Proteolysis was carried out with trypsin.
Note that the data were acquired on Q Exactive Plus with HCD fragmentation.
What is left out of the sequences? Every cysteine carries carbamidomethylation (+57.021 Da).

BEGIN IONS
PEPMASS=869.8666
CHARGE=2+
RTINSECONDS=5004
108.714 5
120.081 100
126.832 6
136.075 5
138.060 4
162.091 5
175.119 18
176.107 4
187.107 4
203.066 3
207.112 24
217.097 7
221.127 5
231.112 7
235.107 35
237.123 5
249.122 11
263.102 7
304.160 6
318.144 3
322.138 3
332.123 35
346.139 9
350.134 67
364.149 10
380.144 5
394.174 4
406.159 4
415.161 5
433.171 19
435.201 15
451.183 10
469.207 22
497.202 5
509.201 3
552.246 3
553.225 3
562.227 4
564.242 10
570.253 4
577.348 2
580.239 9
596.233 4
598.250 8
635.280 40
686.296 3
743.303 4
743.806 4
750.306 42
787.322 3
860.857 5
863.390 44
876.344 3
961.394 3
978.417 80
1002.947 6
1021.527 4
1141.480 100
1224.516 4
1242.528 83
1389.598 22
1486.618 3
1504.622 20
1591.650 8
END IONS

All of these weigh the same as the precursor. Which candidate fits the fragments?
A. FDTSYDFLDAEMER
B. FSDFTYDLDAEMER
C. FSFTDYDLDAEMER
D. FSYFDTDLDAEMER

FSDFTYDLDAEMER, labeled B. Number of matched b and y ions: 12 for A, 18 for B, 14 for C and 12 for D.

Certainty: very high
Fragment matches: 120.081: imm. F, 136.075: imm. Y, 175.119: y1, 203.066: internal-SD, 207.112: a2, 217.097: b2-H2O, 221.127: internal-FT-CO, 231.112: internal-FT-H2O, 235.107: b2, 249.122: internal-FT, 263.102: internal-DF, 304.160: y2, 322.138: a3, 332.123: b3-H2O, 346.139: internal-DFT-H2O, 350.134: b3, 364.149: internal-DFT, 380.144: internal-TYD, 435.201: y3, 451.183: internal-SDFT, 469.207: a4, 497.202: b4, 564.242: y4, 570.253: a5, 580.239: b5-H2O, 598.250: b5, 635.280: y5, 686.296: y11-H2O 2+, 743.303: b6-H2O, 743.806: y12-H2O 2+, 750.306: y6, 787.322: y13-H2O 2+, 860.857: precursor-H2O 2+, 863.390: y7, 876.344: b7, 961.394: y8-NH3, 978.417: y8, 1141.480: y9, 1224.516: y10-H2O, 1242.528: y10, 1389.598: y11, 1486.618: y12-H2O, 1504.622: y12, 1591.650: y13